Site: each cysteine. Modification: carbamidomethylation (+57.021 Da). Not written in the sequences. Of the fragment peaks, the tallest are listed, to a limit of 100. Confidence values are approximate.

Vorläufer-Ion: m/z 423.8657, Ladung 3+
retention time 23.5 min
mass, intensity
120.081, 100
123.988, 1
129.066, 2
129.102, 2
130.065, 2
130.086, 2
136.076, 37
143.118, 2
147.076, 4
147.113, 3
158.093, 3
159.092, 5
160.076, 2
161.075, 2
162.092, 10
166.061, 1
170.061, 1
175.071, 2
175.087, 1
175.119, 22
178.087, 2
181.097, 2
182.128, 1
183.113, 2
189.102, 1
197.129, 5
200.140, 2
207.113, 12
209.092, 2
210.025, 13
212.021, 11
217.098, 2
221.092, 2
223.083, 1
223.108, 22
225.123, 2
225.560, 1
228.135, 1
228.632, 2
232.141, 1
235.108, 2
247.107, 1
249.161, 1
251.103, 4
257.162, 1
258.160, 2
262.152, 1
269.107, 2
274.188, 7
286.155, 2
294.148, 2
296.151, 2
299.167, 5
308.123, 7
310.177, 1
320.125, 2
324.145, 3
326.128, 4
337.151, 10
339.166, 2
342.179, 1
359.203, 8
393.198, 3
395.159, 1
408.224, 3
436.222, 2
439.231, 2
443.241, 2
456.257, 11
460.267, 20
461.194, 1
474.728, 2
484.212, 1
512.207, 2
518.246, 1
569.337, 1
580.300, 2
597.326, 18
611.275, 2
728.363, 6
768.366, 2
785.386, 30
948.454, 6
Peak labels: 175.12: y1; 274.19: y2; 460.27: y3; 597.33: y4; 299.17: y4++; 728.36: y5; 785.39: y6; 393.20: y6++; 948.45: y7; 474.73: y7++; 518.25: y8++; 235.11: b2; 158.09: y1-NH3; 257.16: y2-NH3; 443.24: y3-NH3; 580.30: y4-NH3; 768.37: y6-NH3; 217.10: b2-H2O; 207.11: a2; 294.15: a3; 147.08: int(SS-CO); 175.07: int(SS); 221.09: int(YG); 223.11: int(SY-CO); 251.10: int(SY); 258.16: int(WV-CO); 269.11: int(MH); 286.16: int(WV); 296.15: int(HW-CO); 308.12: int(SYG); 324.15: int(HW); 326.13: int(GMH); 395.16: int(SSYG); 512.21: int(GMHW); 120.08: F immonium; 136.08: Y immonium; 159.09: W immonium
Interpretation: FSSYGMHWVR
Assignment confidence: 99%
Theoretical neutral mass: 1268.5761 Da
Precursor error: -0.6 ppm
Bonds covered: 8 of 9
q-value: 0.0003
Observed mass: 1268.575 Da
Order not shown by the fragments: F1-S2

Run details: Biological source: Homo sapiens. Sample conditions: material: serum; clinical group: HLA-conferred type 1 diabetes risk; time: time of delivery. Cleaved with trypsin. Acquisition details: instrument Q Exactive HF, fragmentation HCD.